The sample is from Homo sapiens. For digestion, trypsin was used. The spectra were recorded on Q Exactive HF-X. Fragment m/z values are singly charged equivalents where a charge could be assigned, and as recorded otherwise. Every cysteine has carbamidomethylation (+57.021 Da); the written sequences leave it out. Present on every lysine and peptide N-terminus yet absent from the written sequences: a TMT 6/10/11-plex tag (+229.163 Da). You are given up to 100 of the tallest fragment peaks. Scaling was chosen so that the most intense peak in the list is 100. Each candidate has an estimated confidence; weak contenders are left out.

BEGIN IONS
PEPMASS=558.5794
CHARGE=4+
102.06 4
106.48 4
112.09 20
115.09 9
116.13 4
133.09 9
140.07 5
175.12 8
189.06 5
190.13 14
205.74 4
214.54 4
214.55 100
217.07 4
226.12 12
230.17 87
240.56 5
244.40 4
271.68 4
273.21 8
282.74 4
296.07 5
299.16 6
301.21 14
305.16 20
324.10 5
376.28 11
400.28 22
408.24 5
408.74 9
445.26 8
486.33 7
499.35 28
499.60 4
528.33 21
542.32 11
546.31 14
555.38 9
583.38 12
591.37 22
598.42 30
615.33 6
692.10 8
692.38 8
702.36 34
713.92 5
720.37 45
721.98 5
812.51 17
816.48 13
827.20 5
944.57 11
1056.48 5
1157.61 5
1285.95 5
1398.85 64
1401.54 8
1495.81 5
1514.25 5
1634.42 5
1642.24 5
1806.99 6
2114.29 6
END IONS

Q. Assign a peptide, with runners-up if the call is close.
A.
* SQTSSIPQKPQTNK | 0.99

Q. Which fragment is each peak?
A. 230.17 whole tag | 376.28 y_1 | 408.74 y_5++ | 445.26 b_2 | 546.31 b_3 | 583.38 internal PQK | 591.37 y_3 | 615.33 b_4-H2O | 692.38 a_5 | 702.36 b_5-H2O | 720.37 b_5 | 816.48 y_5 | 1398.85 y_8

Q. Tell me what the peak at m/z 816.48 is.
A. The ion y_5 gives the peak at m/z 816.48; it corresponds to the last 5 residues (PQTNK), charge 1+.

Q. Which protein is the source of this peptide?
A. Ubiquitin-associated protein 2-like (UBAP2L, Q14157), residues 1063 to 1076.

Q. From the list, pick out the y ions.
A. y1, y3, y5 and y8.